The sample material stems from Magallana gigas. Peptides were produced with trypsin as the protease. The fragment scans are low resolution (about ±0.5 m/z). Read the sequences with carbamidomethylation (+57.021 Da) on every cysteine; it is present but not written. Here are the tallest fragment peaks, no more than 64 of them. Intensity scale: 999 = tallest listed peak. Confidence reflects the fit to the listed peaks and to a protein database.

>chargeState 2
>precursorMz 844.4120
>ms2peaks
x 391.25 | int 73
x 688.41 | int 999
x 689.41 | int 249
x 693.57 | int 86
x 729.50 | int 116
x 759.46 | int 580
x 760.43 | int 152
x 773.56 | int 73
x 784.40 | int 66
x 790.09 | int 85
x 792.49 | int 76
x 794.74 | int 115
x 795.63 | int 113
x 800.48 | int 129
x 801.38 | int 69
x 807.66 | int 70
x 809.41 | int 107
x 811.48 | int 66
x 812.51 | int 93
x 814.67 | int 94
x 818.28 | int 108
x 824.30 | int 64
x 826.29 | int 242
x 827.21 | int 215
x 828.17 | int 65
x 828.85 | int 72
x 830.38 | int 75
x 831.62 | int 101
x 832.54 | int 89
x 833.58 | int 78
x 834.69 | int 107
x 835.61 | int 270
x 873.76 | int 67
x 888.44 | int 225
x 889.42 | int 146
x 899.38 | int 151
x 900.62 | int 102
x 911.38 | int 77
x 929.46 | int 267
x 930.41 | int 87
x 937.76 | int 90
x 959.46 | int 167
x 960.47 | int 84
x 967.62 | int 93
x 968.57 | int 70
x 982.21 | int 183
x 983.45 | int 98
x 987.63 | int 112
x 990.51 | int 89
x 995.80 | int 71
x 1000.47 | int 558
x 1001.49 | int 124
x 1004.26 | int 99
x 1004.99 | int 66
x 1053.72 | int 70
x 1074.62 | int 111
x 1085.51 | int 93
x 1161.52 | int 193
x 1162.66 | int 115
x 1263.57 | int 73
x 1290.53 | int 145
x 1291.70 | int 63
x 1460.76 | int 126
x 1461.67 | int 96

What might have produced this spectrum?
VQGLESDAEAPSIESR
Confidence: 99%
Lower-ranked matches: nothing close

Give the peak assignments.
391.25 = y_3, 688.41 = y_6, 759.46 = y_7, 888.44 = y_8, 959.46 = y_9, 1074.62 = y_10, 1161.52 = y_11, 1290.53 = y_12, 1460.76 = y_14, 729.50 = b_7, 800.48 = b_8, 929.46 = b_9, 1000.47 = b_10, 693.57 = y_13-H2O²⁺, 911.38 = b_9-H2O, 835.61 = precursor-H2O²⁺, 689.41 = y_6 iso1, 760.43 = y_7 iso1, 801.38 = b_8 iso1, 889.42 = y_8 iso1, 930.41 = b_9 iso1, 960.47 = y_9 iso1, 1001.49 = b_10 iso1, 1162.66 = y_11 iso1, 1291.70 = y_12 iso1, 1461.67 = y_14 iso1